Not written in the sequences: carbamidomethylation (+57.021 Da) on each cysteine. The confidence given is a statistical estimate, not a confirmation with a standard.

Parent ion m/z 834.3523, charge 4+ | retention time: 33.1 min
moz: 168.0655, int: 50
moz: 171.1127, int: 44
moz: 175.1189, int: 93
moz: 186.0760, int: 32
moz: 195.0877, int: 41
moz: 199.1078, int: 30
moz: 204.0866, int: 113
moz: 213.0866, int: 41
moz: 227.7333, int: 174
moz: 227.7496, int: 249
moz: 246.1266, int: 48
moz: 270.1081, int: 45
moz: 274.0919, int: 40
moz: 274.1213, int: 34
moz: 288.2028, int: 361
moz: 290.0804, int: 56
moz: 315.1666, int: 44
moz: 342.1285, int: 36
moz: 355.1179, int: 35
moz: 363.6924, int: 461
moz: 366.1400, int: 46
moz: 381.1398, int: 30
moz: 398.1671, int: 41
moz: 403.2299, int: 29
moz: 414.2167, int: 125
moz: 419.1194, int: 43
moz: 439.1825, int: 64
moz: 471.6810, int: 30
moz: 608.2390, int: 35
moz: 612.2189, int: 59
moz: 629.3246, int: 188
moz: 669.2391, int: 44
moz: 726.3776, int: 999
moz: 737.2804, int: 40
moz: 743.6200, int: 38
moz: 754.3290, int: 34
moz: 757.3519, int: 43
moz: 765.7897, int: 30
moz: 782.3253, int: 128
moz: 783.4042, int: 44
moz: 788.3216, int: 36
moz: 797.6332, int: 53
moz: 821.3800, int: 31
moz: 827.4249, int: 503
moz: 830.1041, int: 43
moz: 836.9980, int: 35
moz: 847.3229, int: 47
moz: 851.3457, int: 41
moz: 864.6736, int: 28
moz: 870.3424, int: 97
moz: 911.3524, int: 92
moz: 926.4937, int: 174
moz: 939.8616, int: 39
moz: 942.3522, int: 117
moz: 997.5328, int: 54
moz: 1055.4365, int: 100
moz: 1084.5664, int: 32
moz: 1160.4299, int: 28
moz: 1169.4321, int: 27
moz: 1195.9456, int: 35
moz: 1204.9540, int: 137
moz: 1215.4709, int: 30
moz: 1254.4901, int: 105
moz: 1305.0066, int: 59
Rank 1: GHCQEGLCICEEGYQGPDCSAVTPPEDLR - firm
Chemical formula: C135H208N40O51S4; Bonds covered: 22 of 28; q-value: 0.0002; Observed mass: 3333.380 Da
Peak labels: 726.3776 [y6], 827.4249 [y7], 363.6924 [y6(2+)], 288.2028 [y2], 629.3246 [y5], 926.4937 [y8], 1204.9540 [b21(2+)], 782.3253 [b7], 414.2167 [y7(2+)], 942.3522 [b8], 1254.4901 [b22(2+)], 1055.4365 [b9], 175.1189 [y1], 911.3524 [b15(2+)], 439.1825 [int. PPED], 612.2189 [b5], 1305.0066 [b23(2+)], 290.0804 [int. CE], 997.5328 [y9], 246.1266 [int. LC-CO], 847.3229 [b14(2+)], 270.1081 [int. GPD], 669.2391 [b6], 315.1666 [y5(2+)], 171.1127 [int. GL], 419.1194 [int. CEE], 757.3519 [y14(2+)], 195.0877 [b2], 213.0866 [int. PD], 398.1671 [int. QGPD], 737.2804 [b12(2+)], 939.8616 [b16(2+)], 342.1285 [int. PED], 1195.9456 [b21-H2O(2+)], 608.2390 [b10(2+)], 355.1179 [b3], 274.1213 [int. LC], 754.3290 [a7], 1084.5664 [y10], 821.3800 [y15(2+)], 1215.4709 [b10], 471.6810 [b8(2+)], 199.1078 [int. TP], 765.7897 [b13(2+)], 403.2299 [y3], 1160.4299 [b20-H2O(2+)], 1169.4321 [b20(2+)]

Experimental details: Peptides were generated by digestion with trypsin. Fragment ions were generated by HCD.